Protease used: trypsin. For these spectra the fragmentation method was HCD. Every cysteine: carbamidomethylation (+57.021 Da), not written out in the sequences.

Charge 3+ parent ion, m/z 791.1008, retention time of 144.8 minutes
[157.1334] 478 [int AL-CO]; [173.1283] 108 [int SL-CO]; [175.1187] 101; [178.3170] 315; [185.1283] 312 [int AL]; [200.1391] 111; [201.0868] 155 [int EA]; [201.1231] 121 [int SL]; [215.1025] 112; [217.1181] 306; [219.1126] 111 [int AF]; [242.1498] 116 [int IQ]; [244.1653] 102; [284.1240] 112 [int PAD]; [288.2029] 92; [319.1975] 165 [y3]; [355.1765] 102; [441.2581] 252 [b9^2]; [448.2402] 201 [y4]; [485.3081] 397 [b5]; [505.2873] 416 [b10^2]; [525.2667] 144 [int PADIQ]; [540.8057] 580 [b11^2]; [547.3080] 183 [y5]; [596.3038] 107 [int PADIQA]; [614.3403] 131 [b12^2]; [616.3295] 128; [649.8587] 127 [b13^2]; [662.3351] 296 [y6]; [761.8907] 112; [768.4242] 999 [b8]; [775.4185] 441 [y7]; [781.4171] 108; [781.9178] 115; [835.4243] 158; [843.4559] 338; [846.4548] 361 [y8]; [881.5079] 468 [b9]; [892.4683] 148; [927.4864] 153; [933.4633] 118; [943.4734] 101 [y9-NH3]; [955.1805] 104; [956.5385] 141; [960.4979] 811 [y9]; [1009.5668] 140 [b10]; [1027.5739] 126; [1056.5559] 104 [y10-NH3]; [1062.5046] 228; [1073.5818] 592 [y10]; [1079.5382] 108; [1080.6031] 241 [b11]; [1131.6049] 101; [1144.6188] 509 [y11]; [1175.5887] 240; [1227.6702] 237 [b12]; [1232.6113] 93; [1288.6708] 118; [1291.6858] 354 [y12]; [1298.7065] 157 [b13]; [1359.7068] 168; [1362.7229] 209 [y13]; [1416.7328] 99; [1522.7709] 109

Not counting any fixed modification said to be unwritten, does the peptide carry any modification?
The answer is no.

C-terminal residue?
The residue is lysine (K).

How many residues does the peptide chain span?
23 amino acid residues.

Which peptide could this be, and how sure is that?
GSLKVPADIQAFALNALDVEATK - near certain, 99%
Probably mixed in: VDDSTALFYALLESDKVEEAR (3+, m/z 791.06): y1 175.12, b2 215.10, y8 933.46, y9 1062.50, y10 1175.59, y11 1288.67, y12 1359.71, y13 1522.77